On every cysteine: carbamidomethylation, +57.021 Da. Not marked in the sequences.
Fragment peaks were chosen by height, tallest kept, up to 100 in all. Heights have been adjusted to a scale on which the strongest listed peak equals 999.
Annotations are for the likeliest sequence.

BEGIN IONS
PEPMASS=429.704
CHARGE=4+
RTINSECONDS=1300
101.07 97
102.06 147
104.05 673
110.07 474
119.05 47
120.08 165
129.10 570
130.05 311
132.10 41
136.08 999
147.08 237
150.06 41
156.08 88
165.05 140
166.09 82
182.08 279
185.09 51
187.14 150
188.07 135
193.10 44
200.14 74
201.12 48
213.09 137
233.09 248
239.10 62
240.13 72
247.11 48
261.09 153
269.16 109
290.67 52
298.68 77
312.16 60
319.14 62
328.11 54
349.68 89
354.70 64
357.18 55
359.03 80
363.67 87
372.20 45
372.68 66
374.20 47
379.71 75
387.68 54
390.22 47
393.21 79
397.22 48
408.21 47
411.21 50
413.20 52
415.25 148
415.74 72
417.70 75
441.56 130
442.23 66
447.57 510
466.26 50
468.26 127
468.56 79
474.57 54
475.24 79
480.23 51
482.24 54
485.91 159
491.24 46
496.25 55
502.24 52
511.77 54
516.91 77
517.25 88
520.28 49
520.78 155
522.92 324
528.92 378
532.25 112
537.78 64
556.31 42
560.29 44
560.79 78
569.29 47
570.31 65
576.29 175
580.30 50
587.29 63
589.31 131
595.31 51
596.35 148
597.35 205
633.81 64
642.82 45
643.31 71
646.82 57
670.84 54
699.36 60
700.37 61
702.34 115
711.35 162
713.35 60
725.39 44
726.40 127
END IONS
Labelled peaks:
imm. Y 136.08
imm. M 104.05
y10+++ 447.57
imm. H 110.07
y12+++ 528.92
y1 182.08
a2 233.09
y4 576.29
y11+++ 485.91
b2 261.09
imm. E 102.06
imm. Q 101.07
y3 475.24
y2 319.14
y5 713.35
y5++ 357.18
b6++ 387.68
y10++ 670.84
Leading candidate: MEDLREQTHTRHY (99%)
Molecular formula: C71H110N24O24S; Theoretical neutral mass: 1714.7846 Da; Intensity explained: 38%; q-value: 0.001; Observed mass: 1714.787 Da; Order not shown by the fragments: L4-E6, Q7-T8

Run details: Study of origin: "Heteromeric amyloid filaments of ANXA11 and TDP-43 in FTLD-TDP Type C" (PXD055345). Sampled organism(s): Homo sapiens. Recorded for this sample: material: prefrontal cortex, sarkosyl-insoluble filament extract; clinical group: FTLD-TDP type C; extract: sarkosyl-insoluble, chymotrypsin digest; fraction: 1. Proteins were digested with chymotrypsin. MS2 spectra: HCD, acquired on Q Exactive Plus.